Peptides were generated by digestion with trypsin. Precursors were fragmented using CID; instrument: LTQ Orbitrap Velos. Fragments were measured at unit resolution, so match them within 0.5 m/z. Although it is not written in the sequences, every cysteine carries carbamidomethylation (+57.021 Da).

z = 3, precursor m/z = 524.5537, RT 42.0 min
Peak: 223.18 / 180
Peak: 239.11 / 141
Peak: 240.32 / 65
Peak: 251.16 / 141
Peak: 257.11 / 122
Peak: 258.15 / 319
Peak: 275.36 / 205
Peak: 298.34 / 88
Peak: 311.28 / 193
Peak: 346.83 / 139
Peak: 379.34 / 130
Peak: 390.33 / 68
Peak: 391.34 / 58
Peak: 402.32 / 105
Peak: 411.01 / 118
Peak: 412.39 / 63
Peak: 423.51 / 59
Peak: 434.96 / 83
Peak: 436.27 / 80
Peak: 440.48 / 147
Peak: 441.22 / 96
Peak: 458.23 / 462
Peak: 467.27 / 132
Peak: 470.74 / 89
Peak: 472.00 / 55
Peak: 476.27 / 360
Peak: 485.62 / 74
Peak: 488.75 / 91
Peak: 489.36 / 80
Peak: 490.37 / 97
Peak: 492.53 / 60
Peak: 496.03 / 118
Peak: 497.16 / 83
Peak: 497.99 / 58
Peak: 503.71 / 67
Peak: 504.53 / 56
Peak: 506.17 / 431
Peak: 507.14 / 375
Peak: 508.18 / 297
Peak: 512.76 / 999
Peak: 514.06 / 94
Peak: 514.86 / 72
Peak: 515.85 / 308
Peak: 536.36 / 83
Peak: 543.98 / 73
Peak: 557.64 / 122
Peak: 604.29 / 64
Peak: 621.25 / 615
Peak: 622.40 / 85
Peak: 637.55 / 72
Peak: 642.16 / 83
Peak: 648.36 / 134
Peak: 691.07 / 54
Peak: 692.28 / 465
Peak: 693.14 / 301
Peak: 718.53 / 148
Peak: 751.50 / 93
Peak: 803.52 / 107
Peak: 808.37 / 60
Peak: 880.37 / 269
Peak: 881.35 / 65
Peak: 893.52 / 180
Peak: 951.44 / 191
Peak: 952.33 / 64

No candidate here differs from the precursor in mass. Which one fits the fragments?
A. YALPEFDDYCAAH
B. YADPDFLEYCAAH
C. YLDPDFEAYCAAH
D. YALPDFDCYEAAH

C
Looking at matched b and y ions, we get 5 for A, 6 for B, 13 for C and 2 for D.

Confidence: 0.99
Ion assignments:
m/z 311.28: y5²⁺
m/z 346.83: y6²⁺
m/z 402.32: y7-H2O²⁺
m/z 458.23: y4
m/z 467.27: b8-H2O²⁺
m/z 476.27: b8²⁺
m/z 489.36: b4
m/z 604.29: b5
m/z 621.25: y5
m/z 622.40: y5 isotope
m/z 648.36: y11²⁺
m/z 692.28: y6
m/z 880.37: b7
m/z 881.35: b7 isotope
m/z 951.44: b8
m/z 952.33: b8 isotope